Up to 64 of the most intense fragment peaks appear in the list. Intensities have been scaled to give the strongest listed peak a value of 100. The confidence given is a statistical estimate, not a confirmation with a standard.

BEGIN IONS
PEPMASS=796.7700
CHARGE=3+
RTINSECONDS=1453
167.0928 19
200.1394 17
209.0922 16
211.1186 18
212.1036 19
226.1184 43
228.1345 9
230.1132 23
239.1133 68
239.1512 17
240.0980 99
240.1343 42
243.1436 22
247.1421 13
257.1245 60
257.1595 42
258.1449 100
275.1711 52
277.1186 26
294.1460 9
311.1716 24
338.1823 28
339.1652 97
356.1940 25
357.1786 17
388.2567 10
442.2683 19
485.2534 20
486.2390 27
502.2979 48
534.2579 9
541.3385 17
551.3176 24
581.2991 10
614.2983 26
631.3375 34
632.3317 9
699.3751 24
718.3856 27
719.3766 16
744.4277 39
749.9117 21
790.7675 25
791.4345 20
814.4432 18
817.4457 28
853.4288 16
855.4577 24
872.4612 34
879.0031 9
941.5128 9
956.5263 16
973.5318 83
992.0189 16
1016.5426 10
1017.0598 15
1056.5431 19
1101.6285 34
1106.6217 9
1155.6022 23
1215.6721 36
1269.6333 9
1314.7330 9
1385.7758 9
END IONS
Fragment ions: 275.1711 -> y2 +QK, 388.2567 -> y3 +I, 502.2979 -> y4 +N, 631.3375 -> y5 +E, 744.4277 -> y6 +L, 973.5318 -> y8 +TQ, 1101.6285 -> y9 +K, 551.3176 -> y9++, 1215.6721 -> y10 +N, 1314.7330 -> y11 +V, 1385.7758 -> y12 +A, 257.1245 -> b2 +QQ, 356.1940 -> b3 +V, 257.1595 -> y2-H2O, 258.1449 -> y2-NH3, 243.1436 -> y4-NH3++, 855.4577 -> y7-NH3, 239.1133 -> b2-H2O, 240.0980 -> b2-NH3, 338.1823 -> b3-H2O, 339.1652 -> b3-NH3, 485.2534 -> b4-H2O, 486.2390 -> b4-NH3, 614.2983 -> b5-H2O, 1056.5431 -> b9-NH3, 1155.6022 -> b10-NH3, 1269.6333 -> b11-NH3, 699.3751 -> b12-NH3++, 992.0189 -> b17-NH3++, 790.7675 -> precursor-NH3+++, 200.1394 -> int. QV-CO, 212.1036 -> int. TQ-H2O, 228.1345 -> int. QV, 230.1132 -> int. TQ, 247.1421 -> int. VF, 277.1186 -> int. FE, 357.1786 -> int. LEN, 442.2683 -> int. KELA, 534.2579 -> int. FEKE
Sequence: QQVFEKELAVNKTQLENIQK picked at isotope +1
Confidence in the match: probable, 90%
Runners-up: none close
PTMs: none | Calculated monoisotopic mass: 2386.2856 Da | Species: Homo sapiens

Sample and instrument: Taxonomy: Homo sapiens. Recorded for this sample: material: lung tissue; clinical group: adjacent non-tumor lung; method: label-free LC-MS/MS, Q Exactive, basic reversed-phase fractionation; fraction: bRPLC fraction 06. The digest was prepared with trypsin. Peptide fragmentation: HCD.